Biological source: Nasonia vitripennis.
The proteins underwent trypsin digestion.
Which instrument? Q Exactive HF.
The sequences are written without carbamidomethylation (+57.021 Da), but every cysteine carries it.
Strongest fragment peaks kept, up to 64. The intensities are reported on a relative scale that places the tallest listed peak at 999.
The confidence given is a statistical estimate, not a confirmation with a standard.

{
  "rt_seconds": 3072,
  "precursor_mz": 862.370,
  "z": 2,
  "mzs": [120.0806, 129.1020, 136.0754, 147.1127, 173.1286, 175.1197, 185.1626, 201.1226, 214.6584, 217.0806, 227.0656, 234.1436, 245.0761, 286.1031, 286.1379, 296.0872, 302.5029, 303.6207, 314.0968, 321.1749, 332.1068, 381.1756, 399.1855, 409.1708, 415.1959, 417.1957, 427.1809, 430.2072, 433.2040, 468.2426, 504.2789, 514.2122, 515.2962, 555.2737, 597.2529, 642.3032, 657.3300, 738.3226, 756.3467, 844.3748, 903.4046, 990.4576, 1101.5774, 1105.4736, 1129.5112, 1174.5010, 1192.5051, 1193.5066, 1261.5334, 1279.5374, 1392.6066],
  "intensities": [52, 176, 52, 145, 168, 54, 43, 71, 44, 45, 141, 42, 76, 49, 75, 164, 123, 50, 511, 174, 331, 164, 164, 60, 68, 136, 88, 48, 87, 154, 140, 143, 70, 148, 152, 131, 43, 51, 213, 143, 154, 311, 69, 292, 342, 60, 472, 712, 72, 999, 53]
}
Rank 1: EDSISSDSFNSSFSSK [high, 99%]
Matched intensity: 57% | Bond coverage: 12 of 15 | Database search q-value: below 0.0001 | Source protein: Dynein regulatory complex protein 1 (A0A7M7PZB5) | Residues: 551-566 | Protein's organism: Nasonia vitripennis | Measured neutral mass: 1722.725 Da
Ion assignments:
147.11 → y1+
234.14 → y2+
321.17 → y3+
468.24 → y4+
555.27 → y5+
642.30 → y6+
756.35 → y7+
1105.47 → y10+
1192.51 → y11+
1279.54 → y12+
245.08 → b2+
332.11 → b3+
129.10 → y1-H2O+
1174.50 → y11-H2O+
1261.53 → y12-H2O+
227.07 → b2-H2O+
314.10 → b3-H2O+
427.18 → b4-H2O+
514.21 → b5-H2O+
217.08 → a2+
173.13 → SI-CO internal
201.12 → SI internal
409.17 → SSFS internal
120.08 → imm. F